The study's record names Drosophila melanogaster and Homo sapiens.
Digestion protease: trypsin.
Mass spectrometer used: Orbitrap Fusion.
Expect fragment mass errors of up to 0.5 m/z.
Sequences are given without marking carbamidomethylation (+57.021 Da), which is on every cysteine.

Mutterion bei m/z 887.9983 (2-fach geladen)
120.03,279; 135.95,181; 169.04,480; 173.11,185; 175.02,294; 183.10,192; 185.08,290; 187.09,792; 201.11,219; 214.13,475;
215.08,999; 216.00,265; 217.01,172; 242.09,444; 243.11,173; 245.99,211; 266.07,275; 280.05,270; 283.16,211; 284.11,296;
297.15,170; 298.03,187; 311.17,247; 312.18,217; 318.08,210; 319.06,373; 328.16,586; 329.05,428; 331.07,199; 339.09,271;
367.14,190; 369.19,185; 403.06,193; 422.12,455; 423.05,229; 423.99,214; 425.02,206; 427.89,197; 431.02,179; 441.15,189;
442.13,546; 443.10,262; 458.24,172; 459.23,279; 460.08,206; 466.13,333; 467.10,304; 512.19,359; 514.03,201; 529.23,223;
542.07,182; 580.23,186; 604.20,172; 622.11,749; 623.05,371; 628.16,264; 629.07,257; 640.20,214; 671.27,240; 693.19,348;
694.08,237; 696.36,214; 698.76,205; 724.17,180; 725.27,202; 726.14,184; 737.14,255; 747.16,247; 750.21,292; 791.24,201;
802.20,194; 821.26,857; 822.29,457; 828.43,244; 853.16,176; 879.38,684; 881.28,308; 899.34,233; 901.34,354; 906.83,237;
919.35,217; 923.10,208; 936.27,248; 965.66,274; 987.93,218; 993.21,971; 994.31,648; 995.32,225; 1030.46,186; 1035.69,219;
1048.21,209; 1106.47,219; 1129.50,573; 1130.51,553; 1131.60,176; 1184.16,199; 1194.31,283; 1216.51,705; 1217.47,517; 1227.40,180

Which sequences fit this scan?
{"QLSMVSPLQVILFGSR": "99%"}

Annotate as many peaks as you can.
* 120.03 = imm F
* 175.02 = y1
* 214.13 = a2
* 242.09 = b2
* 319.06 = y3
* 442.13 = b4-H2O
* 460.08 = b4
* 466.13 = y4
* 542.07 = b5-NH3
* 628.16 = b6-H2O
* 725.27 = b7-H2O
* 791.24 = y7
* 879.38 = precursor-H2O++
* 919.35 = y8
* 1129.50 = y10
* 1216.51 = y11
* 1217.47 = y11 isotope

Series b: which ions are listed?
b2 and b4.

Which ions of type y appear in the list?
y1, y3, y4, y7, y8, y10 and y11.

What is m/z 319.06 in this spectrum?
The identity of the m/z 319.06 peak is y3: the last 3 residues (GSR), charge 1+.

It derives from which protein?
Dosage compensation regulator mle (mle, P24785, Drosophila melanogaster), residues 1065 to 1080.